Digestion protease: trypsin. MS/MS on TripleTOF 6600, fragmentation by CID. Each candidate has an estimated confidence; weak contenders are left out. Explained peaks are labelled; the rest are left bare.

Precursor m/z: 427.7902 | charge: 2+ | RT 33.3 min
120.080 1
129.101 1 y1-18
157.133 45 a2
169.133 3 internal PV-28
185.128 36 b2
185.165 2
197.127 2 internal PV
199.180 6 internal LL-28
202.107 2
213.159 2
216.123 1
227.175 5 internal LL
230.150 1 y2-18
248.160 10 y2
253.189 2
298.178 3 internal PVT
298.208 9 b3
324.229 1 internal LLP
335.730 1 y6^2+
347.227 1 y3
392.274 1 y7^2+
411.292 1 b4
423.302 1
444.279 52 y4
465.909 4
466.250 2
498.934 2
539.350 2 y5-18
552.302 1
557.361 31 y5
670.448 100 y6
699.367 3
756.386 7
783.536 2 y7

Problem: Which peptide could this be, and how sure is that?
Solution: ALLLPVTK
P(correct): 99%
Alternative assignments: n/a